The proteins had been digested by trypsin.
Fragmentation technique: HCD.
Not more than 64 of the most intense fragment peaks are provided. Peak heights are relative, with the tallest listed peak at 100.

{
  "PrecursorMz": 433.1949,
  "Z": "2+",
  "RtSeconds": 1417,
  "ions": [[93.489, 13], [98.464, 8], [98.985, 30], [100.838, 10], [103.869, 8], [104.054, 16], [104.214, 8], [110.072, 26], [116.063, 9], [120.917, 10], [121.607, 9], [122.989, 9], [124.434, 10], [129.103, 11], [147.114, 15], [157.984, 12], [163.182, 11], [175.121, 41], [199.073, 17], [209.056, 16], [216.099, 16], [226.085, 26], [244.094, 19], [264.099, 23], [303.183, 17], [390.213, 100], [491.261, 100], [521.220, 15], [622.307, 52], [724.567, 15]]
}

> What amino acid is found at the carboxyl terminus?
Arginine, R.

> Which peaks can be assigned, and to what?
175.121 [y1] | 303.183 [y2] | 390.213 [y3] | 491.261 [y4] | 622.307 [y5] | 244.094 [b2] | 226.085 [b2-18] | 216.099 [a2] | 104.054 [immonium M]

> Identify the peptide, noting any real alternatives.
#1 ENMTSQR: near certain